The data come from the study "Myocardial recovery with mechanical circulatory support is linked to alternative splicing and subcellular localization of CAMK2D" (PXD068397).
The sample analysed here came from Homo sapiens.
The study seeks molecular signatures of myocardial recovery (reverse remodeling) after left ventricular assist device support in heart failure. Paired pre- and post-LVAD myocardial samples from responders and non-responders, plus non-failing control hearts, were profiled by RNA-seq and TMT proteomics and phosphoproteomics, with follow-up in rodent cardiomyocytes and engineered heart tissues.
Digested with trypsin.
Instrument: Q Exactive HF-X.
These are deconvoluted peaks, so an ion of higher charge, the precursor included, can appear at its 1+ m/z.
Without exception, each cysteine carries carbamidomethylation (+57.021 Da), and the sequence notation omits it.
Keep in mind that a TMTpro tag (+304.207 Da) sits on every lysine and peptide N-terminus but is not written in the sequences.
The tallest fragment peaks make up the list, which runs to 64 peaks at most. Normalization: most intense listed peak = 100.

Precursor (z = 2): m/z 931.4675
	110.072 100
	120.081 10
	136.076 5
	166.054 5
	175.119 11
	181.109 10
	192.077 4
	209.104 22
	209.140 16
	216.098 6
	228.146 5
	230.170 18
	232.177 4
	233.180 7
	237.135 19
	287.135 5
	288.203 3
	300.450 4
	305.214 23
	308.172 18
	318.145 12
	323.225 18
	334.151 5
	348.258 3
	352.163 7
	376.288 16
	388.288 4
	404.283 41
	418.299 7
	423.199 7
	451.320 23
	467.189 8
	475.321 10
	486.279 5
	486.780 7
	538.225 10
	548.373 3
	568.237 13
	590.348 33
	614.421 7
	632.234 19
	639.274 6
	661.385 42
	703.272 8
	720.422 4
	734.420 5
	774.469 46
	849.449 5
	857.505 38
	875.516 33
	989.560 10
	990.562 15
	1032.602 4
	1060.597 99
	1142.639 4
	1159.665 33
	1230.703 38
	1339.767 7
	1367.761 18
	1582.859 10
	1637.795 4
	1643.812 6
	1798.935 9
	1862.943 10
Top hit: VADALTNAVAHVDDM(+15.99) - almost certain, 98%
Modifications: oxidation on M15 | Calculated mass: 1860.9212 Da | Matched intensity: 76% | Cleavages seen: 12 of 14 | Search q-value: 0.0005 | Protein's organism: Homo sapiens | Neutral mass: 1860.920 Da | Order not fixed by the main ion series: V12-D14
Peak assignments: imm H = 110.072 | b(8) = 1060.597 | b(5) = 774.469 | b(4) = 661.385 | b(1) = 404.283 | b(10) = 1230.703 | b(6)-H2O = 857.505 | b(6) = 875.516 | b(9) = 1159.665 | b(3) = 590.348 | tag ion = 305.214 | int. AH = 209.104 | int. HV = 237.135 | y(5) = 632.234 | b(11) = 1367.761 | int. VAH = 308.172 | int. HV-CO = 209.140 | a(1) = 376.288 | y(5)-CH4SO = 568.237 | b(7) = 989.560 | b(2) = 475.321 | int. AH-CO = 181.109 | y(6) = 703.272 | int. HVDD = 467.189 | int. AHVD = 423.199 | int. HVD = 352.163 | a(11) = 1339.767 | int. TN = 216.098 | y(6)-CH4SO = 639.274 | y(1) = 166.054 | int. TNA = 287.135 | b(9)-NH3 = 1142.639 | a(8) = 1032.602